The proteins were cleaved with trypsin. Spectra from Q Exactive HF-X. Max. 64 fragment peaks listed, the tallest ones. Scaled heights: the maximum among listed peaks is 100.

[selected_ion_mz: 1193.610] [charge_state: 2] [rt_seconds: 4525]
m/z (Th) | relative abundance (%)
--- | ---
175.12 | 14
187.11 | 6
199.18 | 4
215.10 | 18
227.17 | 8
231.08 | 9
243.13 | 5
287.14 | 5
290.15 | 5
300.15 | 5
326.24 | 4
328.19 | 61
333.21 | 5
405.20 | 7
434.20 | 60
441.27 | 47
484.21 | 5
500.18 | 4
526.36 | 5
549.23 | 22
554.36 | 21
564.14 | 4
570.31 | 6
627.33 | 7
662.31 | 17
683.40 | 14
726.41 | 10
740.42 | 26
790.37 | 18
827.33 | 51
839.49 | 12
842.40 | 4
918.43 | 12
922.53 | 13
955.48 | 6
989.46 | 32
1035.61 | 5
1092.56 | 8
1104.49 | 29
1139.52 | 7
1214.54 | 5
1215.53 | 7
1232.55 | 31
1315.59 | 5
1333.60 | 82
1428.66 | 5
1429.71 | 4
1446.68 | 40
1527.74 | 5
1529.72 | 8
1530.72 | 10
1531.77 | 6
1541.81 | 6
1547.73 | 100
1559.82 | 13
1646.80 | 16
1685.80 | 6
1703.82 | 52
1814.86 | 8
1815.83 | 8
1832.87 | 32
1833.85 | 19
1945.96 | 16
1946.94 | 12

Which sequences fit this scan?
DVLLLEGVTLTQDAQQLN[+0.9840]GSDR
P(correct): 99%

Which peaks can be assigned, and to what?
175.12 = y1, 187.11 = a2, 199.18 = internal-LL-CO, 215.10 = b2, 227.17 = internal-LL, 243.13 = internal-LE, 290.15 = y2, 300.15 = internal-LEG, 326.24 = internal-VLL, 328.19 = b3, 434.20 = y4, 441.27 = b4, 526.36 = a5, 549.23 = y5, 554.36 = b5, 662.31 = y6, 683.40 = b6, 740.42 = b7, 790.37 = y7, 839.49 = b8, 918.43 = y8, 922.53 = b9-H2O, 989.46 = y9, 1035.61 = b10-H2O, 1104.49 = y10, 1214.54 = y11-H2O, 1215.53 = y11-NH3, 1232.55 = y11, 1315.59 = y12-H2O, 1333.60 = y12, 1428.66 = y13-H2O, 1446.68 = y13, 1529.72 = y14-H2O, 1530.72 = y14-H2O M+1, 1547.73 = y14, 1646.80 = y15, 1685.80 = y16-H2O, 1703.82 = y16, 1814.86 = y17-H2O, 1815.83 = y17-NH3, 1832.87 = y17

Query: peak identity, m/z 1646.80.
The identity of the m/z 1646.80 peak is y15: the last 15 residues (VTLTQDAQQLNGSDR), charge 1+.